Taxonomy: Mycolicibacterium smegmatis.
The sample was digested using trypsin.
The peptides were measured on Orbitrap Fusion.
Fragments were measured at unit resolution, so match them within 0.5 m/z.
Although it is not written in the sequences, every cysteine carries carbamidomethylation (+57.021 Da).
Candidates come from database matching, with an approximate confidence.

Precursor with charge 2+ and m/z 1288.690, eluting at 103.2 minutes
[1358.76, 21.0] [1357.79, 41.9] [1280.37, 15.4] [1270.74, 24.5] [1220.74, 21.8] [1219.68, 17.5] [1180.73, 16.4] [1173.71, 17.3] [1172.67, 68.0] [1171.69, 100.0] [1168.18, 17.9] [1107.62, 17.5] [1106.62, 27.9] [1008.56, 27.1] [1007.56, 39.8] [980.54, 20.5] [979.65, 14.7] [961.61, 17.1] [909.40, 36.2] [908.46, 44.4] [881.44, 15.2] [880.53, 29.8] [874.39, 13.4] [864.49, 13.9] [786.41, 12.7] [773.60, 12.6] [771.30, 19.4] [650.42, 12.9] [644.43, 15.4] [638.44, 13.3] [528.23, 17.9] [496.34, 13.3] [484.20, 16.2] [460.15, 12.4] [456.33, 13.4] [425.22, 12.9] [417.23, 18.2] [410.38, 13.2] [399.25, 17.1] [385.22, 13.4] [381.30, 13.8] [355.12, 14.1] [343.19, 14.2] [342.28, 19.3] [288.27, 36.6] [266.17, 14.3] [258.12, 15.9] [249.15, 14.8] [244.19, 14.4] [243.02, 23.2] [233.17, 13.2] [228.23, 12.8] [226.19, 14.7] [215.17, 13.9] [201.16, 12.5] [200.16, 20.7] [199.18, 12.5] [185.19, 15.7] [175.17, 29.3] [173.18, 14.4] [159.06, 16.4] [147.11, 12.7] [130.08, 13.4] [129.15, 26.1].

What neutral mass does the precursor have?
A neutral mass of 2575.365 Da follows from (m/z − 1.00728) × 2.

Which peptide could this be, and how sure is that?
LEVADDQHVVLSVPLSGTWIEIR (99%)

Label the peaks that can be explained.
175.17 = y(1), 288.27 = y(2), 417.23 = y(3), 874.39 = y(7), 961.61 = y(8), 1171.69 = y(10), 1270.74 = y(11), 1357.79 = y(12), 342.28 = b(3), 528.23 = b(5), 771.30 = b(7), 908.46 = b(8), 1007.56 = b(9), 1106.62 = b(10), 1219.68 = b(11), 399.25 = y(3)-H2O, 215.17 = a(2), 385.22 = a(4), 880.53 = a(8) or b(17)++, 159.06 = immonium W, 1008.56 = b(9) isotope, 1107.62 = b(10) isotope, 1172.67 = y(10) isotope, 1358.76 = y(12) isotope

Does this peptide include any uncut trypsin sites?
There are none.